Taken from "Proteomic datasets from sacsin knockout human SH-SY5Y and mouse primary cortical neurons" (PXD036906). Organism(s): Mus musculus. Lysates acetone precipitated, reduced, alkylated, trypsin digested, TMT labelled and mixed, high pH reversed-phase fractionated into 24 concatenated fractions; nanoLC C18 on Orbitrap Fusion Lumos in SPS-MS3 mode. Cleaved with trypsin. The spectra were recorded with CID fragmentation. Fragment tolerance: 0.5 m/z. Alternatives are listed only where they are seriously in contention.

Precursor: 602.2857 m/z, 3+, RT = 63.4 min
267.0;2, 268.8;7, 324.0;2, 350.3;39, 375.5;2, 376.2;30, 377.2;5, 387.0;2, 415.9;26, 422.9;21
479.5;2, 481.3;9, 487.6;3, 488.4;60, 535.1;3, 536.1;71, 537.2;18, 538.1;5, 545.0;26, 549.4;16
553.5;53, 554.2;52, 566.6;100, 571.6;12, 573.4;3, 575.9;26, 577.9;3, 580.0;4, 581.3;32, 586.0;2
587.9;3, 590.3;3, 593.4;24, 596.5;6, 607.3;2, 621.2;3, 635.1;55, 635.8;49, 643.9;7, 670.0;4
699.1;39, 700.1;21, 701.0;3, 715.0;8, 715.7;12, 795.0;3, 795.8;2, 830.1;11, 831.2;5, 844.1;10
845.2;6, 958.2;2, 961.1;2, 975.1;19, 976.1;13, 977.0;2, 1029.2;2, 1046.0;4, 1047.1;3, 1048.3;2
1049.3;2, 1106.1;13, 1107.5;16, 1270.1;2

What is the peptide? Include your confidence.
{"(+229.16)-NEGQDAMMYC(+57.02)K(+229.16)": "99%"}

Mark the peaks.
y3^2: 350.3
y1: 376.2
y1 M+1: 377.2
b5^2: 387.0
y4^2: 415.9
b6^2: 422.9
y5^2: 481.3
b7^2: 488.4
y2: 536.1
y2 M+1: 537.2
b8-H2O^2 or b8-NH3^2: 545.0
b8^2: 553.5
b9^2: 635.1
y3: 699.1
y3 M+1: 700.1
b10^2: 715.7
y4: 830.1
y4 M+1: 831.2
b6: 844.1
b6 M+1: 845.2
y5: 961.1
b7: 975.1
b7 M+1: 976.1
b8: 1106.1